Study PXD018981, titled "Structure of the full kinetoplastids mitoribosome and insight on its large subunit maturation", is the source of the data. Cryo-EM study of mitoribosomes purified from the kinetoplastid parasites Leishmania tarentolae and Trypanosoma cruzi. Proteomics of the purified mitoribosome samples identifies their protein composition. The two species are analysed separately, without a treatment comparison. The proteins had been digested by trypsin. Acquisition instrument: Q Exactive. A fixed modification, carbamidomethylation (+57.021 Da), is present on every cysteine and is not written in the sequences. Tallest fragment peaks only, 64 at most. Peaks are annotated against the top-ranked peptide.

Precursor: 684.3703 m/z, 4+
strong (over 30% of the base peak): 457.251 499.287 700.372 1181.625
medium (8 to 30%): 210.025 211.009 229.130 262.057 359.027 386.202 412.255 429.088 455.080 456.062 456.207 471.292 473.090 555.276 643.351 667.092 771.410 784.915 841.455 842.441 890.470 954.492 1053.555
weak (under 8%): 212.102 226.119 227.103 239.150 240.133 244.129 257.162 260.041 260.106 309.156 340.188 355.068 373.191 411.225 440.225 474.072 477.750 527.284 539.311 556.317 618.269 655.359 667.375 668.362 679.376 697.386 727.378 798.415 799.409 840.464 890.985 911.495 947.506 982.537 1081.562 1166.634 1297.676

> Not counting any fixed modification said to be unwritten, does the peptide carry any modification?
No reportable modification.

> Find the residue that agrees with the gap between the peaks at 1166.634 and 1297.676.
The gap equals 131.042 and corresponds to methionine (M), which has a residue mass of 131.040.

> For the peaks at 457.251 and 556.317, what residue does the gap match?
Difference 99.066, in line with valine (V) (residue mass 99.068).

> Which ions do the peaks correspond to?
{"y(4)": 457.25, "y(4)^2+": 229.13, "y(5)": 556.32, "y(6)": 643.35, "y(7)": 700.37, "y(8)": 771.41, "y(9)": 842.44, "y(12)": 1181.63, "y(13)^2+": 655.36, "y(15)^2+": 784.92, "y(16)^2+": 841.46, "y(17)^2+": 890.99, "b(2)": 244.13, "b(4)": 386.20, "b(5)": 499.29, "b(7)": 697.39, "b(9)": 954.49, "b(9)^2+": 477.75, "b(10)": 1053.56, "b(10)^2+": 527.28, "b(11)": 1166.63, "b(12)": 1297.68, "b(16)^2+": 890.47, "b(18)^2+": 982.54, "y(4)-NH3": 440.23, "b(2)-H2O": 226.12, "b(2)-NH3": 227.10, "b(7)-H2O": 679.38, "b(7)-H2O^2+": 340.19, "b(21)-NH3^2+": 1081.56, "a(5)": 471.29, "int. PN": 212.10, "int. QK": 257.16, "int. MQ": 260.11, "int. LMQ": 373.19, "int. PELA": 411.23, "int. PTQE": 456.21, "int. PTQEV": 555.28, "int. PTQEVL": 668.36}

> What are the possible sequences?
DKAAIPTQEVLMQKPELAAGSVPNAR (very high)

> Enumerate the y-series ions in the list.
y4, y5, y6, y7, y8, y9, y12, y13, y15, y16 and y17.

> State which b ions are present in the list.
b2, b4, b5, b7, b9, b10, b11, b12, b16 and b18.

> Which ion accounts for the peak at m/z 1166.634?
At m/z 1166.634: b(11), corresponding to the first 11 residues (DKAAIPTQEVL), charge 1+.

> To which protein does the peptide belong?
Uncharacterized protein (C4B63_2g732, A0A2V2W4N8, Trypanosoma cruzi), residues 388 to 413; the same sequence is also encoded elsewhere (other genes: 3).